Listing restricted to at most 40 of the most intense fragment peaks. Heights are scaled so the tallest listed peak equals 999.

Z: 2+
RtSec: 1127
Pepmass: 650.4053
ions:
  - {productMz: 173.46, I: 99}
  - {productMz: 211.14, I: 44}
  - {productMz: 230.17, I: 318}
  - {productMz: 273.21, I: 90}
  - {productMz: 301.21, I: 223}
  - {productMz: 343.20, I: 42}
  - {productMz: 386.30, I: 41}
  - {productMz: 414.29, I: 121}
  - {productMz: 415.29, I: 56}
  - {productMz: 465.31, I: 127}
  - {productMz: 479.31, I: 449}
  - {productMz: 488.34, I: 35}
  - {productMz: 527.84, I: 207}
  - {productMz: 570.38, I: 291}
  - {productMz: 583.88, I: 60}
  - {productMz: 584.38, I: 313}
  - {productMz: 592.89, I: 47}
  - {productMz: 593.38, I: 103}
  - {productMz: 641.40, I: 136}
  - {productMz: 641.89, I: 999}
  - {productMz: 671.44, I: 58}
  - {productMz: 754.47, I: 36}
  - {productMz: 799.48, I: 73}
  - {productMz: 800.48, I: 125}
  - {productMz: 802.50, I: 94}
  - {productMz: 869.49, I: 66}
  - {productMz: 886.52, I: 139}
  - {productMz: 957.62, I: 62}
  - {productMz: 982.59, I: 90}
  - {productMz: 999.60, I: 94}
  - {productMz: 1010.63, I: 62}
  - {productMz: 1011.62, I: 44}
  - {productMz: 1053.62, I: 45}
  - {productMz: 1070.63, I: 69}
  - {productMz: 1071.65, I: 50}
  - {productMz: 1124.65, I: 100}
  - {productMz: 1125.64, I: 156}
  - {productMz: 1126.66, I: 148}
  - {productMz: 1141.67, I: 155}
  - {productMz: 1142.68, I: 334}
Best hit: (tmt)-AIGK(tmt)EPIN
Probability correct: 0.95
Not ruled out: none
Elemental formula: C53[13C]8H104N12[15N]2O16; Monoisotopic mass: 1298.7964 Da; Error: -0.3 ppm; Cleavages seen: 5 of 7; Order taken from the database: G3-E5
Explained peaks: internal PI = 211.14; tag ion = 230.17; a1 = 273.21; b1 = 301.21; y3 = 343.20; a2 = 386.30; b2 = 414.29; internal GK(tmt) = 415.29; b5^2 = 479.31; b6^2 = 527.84; b7^2 = 584.38; parent-H2O^2 = 641.40; parent-NH3^2 = 641.89; y6-NH3 = 869.49; y6 = 886.52; b5 = 957.62; y7 = 999.60

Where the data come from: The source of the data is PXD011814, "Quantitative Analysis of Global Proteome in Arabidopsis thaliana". The material is from Arabidopsis thaliana. The proteins underwent trypsin digestion. Fragmentation: HCD; instrument: Q Exactive.